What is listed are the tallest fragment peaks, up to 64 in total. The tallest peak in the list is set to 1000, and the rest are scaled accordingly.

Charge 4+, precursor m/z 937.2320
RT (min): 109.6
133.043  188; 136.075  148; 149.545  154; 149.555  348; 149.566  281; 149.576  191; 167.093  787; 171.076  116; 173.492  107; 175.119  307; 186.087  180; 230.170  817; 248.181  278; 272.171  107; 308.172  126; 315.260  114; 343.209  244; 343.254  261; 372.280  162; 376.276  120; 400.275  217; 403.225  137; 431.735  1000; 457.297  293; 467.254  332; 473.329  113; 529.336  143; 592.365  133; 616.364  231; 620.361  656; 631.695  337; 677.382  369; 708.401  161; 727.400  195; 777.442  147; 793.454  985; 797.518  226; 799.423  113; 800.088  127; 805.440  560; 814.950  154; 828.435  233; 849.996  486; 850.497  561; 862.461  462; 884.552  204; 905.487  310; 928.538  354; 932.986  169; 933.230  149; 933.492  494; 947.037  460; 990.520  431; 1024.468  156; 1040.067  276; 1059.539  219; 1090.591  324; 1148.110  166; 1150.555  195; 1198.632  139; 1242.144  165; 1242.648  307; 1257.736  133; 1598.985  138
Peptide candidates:
#1 [+229.1629]-GIGYGQGAGC[+57.0215]LSTDTGEH[+57.0215]LGLQFQQSPK[+229.1629]PAR 90%
PTMs: a TMT 6/10/11-plex tag on the N-terminus, carbamidomethylation on C10, carbamidomethylation on H18 and a TMT 6/10/11-plex tag on K28; Elemental formula: C156[13C]8H259N45[15N]2O51S; Monoisotopic mass: 3744.9048 Da; Precursor error: -1.6 ppm; Bond coverage: 22 of 30; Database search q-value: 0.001; Order not shown by the fragments: G1-I2, G16-E17, G20-L21, Q22-Q25, P27-K28, P29-A30
Fragment annotation:
133.043  imm. C(cam)
136.075  imm. Y
175.119  y1
186.087  internal GQ
230.170  tag ion
308.172  internal H[+57.0215]L
343.209  y3
372.280  a2
400.275  b2
457.297  b3
592.365  a4
620.361  b4
631.695  y14+++
677.382  b5
708.401  y10++
727.400  y17+++
777.442  a6
793.454  y12++
797.518  y5
799.423  y19+++
805.440  b6
828.435  y20+++
849.996  y13++
850.497  y13++ isotope
862.461  b7
884.552  y6
933.492  b8
947.037  y14++
990.520  b9
1024.468  b18++
1040.067  y16++
1090.591  y17++
1148.110  y18++
1150.555  b10
1198.632  y19++
1242.144  y20++
1242.648  y20++ isotope

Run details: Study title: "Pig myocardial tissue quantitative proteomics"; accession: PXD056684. The sample analysed here came from Sus scrofa domesticus. The sample: strain: Large White; material: myocardial tissue. Digestion protease: trypsin. Instrument and fragmentation method: Orbitrap Fusion, HCD.